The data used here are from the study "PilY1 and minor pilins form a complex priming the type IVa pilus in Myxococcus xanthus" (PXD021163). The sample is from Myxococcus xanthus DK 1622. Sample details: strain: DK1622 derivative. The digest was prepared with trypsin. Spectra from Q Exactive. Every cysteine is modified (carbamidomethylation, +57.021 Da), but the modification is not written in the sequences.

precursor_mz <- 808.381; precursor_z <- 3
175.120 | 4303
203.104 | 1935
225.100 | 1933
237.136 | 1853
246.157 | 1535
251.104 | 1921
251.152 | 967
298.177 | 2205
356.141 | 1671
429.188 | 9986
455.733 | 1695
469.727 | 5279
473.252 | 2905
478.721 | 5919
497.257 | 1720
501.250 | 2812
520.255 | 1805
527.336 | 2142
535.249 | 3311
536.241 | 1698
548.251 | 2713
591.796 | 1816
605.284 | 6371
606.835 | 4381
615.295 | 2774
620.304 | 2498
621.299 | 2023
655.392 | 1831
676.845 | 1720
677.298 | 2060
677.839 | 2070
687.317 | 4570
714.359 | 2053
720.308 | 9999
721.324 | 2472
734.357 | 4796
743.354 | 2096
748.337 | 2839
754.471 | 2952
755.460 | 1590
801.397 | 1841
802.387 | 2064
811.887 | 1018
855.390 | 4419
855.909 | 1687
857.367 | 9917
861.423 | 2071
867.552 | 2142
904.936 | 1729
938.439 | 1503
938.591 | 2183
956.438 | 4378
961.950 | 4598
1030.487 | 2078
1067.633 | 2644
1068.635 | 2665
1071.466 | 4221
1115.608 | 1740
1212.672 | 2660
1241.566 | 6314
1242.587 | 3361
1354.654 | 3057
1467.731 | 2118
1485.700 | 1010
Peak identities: 175.120 = y1, 225.100 = int. SH, 237.136 = int. VH, 246.157 = y2, 251.104 = b2, 251.152 = int. LH, 356.141 = int. SHM, 429.188 = y7 2+, 469.727 = b8 2+, 473.252 = a4, 478.721 = y8 2+, 501.250 = b4, 535.249 = b9 2+, 536.241 = y9 2+, 591.796 = b10 2+, 605.284 = y5, 615.295 = b5, 620.304 = b11 2+, 621.299 = y11 2+, 676.845 = b12 2+, 677.839 = y12 2+, 714.359 = b6, 720.308 = y6, 734.357 = b13 2+, 743.354 = y13 2+, 801.397 = b7, 802.387 = precursor-H2O 3+, 811.887 = y14 2+, 855.390 = y15 2+, 857.367 = y7, 904.936 = y16 2+, 938.439 = b8, 956.438 = y8, 961.950 = y17 2+, 1030.487 = y18 2+, 1071.466 = y9, 1241.566 = y11, 1354.654 = y12, 1467.731 = b13, 1485.700 = y13
Peptide candidates:
- YSLHNVSHMLGLDVHDCAQAR (very strong)
Mods: only the fixed ones
Elemental formula: C102H159N33O32S2
Bond coverage: 17 of 20
Source protein: Xaa-Pro aminopeptidase (pepP, Q1DAR8)
Protein positions: 410-430
Order not shown by the fragments: Y1-S2, C17-Q19